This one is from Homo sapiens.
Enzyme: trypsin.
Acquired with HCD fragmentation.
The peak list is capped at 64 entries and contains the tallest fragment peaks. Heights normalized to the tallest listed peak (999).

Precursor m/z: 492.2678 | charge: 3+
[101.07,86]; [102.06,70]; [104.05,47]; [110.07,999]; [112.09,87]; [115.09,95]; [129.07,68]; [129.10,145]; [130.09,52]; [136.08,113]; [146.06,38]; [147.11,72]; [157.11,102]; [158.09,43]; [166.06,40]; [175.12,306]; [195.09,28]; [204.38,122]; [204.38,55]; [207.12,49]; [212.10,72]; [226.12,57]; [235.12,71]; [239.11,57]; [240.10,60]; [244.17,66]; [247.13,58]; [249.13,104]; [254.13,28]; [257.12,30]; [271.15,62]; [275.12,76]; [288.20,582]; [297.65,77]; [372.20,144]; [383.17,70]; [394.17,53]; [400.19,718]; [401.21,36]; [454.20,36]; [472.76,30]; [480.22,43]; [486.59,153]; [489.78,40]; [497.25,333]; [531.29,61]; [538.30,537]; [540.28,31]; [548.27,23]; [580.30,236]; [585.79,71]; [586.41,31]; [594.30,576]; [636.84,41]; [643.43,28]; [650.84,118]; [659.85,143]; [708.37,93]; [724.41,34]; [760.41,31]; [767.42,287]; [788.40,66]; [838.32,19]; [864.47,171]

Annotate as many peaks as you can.
ion	m/z
y1	175.12
y2	288.20
y4	531.29
y8(2+)	489.78
y9(2+)	538.30
y11(2+)	659.85
b2	271.15
b3	400.19
b4	497.25
b4(2+)	249.13
b5	594.30
b5(2+)	297.65
b7	788.40
b8(2+)	472.76
b11(2+)	650.84
y1-18	157.11
y1-17	158.09
y6-17	767.42
y7-17	864.47
b2-17	254.13
b3-17	383.17
b4-17	480.22
b10-17(2+)	585.79
a3	372.20
a7	760.41
precursor-17(3+)	486.59
immonium E	102.06
immonium R-17	112.09

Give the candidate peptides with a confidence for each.
RNEPPPPRNELR
Est. probability: 0.99

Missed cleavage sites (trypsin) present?
2, C-terminal to R1 and R8.

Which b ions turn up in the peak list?
b2, b3, b4, b5, b7, b8 and b11.

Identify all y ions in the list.
y1, y2, y4, y8, y9 and y11.